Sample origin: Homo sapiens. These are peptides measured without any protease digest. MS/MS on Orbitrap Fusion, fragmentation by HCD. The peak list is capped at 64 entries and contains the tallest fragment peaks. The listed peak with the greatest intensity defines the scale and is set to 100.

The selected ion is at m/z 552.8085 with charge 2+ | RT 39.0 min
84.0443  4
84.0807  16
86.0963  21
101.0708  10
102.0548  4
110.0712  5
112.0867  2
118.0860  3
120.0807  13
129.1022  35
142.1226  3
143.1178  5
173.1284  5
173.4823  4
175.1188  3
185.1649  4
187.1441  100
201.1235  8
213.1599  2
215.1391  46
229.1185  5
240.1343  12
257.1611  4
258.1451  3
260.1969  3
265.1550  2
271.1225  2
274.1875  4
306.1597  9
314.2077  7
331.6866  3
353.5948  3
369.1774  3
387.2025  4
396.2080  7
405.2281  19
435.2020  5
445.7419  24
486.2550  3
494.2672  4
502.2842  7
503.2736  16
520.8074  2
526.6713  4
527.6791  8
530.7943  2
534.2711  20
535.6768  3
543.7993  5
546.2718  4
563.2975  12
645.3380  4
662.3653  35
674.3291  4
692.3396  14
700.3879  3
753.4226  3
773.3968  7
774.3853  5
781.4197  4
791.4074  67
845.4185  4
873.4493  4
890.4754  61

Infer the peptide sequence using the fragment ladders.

The neutral mass calculated from the precursor m/z 552.8085 and charge 2+ is 1103.602 Da.

Start at 19.018 (water plus a proton) and follow the y series from the C-terminus:
y1 118.0860: +99.0682 = V
y2 274.1875: +156.1015 = R
y3 405.2281: +131.0406 = M
y4 534.2711: +129.0430 = E
y5 662.3653: +128.0942 = K
y6 791.4074: +129.0421 = E
y7 890.4754: +99.0680 = V
From the last y ion up to MH+: 214.13 = possibly L/I + T

From the N-terminus, the b series, with one proton (1.007) as its origin:
b2 215.1391: +214.1318 = possibly L/I + T
b3 314.2077: +99.0686 = V
b? 700.3879: +386.1802 = unidentified residues
Gap between the last b ion and the whole peptide (MH+, less water): 386.21 = unidentified residues

Putting the steps together: <gap 214.1318>VEKEMRV. This is not a full sequence.

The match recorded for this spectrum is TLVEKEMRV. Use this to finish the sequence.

TL accounts for the 214.1318 gap (calc. 214.132).
Its calculated mass is 1103.601 Da, and the precursor gives 1103.602.

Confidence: 0.99
Identified fragments: E-H2O immonium at 84.0443 | K-NH3 immonium at 84.0807 | L/I immonium at 86.0963 | E immonium at 102.0548 | R-NH3 immonium at 112.0867 | y1 at 118.0860 | int. LV-CO at 185.1649 | a2 at 187.1441 | int. VE-CO at 201.1235 | int. LV at 213.1599 | b2 at 215.1391 | int. VE at 229.1185 | int. EK-H2O at 240.1343 | y2-NH3 at 257.1611 | int. EK at 258.1451 | y2 at 274.1875 | b3 at 314.2077 | y5++ at 331.6866 | y6-H2O++ at 387.2025 | y6++ at 396.2080 | y3 at 405.2281 | y7++ at 445.7419 | int. VEKE at 486.2550 | b8++ at 494.2672 | y8++ at 502.2842 | y4 at 534.2711 | precursor-H2O++ at 543.7993 | y5-NH3 at 645.3380 | y5 at 662.3653 | b6 at 700.3879 | y6-H2O at 773.3968 | y6-NH3 at 774.3853 | y6 at 791.4074 | y7-NH3 at 873.4493 | y7 at 890.4754